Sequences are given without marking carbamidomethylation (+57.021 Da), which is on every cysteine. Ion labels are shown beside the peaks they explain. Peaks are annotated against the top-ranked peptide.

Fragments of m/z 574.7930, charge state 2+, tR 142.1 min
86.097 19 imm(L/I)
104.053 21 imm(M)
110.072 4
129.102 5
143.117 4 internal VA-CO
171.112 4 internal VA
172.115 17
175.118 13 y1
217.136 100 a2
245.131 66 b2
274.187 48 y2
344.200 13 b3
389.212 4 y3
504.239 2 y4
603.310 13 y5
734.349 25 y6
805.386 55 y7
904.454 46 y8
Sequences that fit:
1. MLVAMVDDVR [0.99]
Theoretical neutral mass: 1147.5730 Da | Explained intensity: 94% | Cleavages seen: 8 of 9 | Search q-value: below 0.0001 | Protein: GTP pyrophosphokinase (relA, Q88MB8) | Location: 149-158 | Organism: Pseudomonas putida | Order not fixed by the main ion series: M1-L2

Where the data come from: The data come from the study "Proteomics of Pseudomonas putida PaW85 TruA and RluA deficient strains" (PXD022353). Organism(s): Pseudomonas putida KT2440. Sample conditions: strain: PaW85 (KT2440 isogenic); material: whole cells; genotype: truA deletion; medium: M9 glucose + casamino acids; time: mid-log phase. Digestion protease: trypsin. Analysis was carried out on LTQ Orbitrap XL.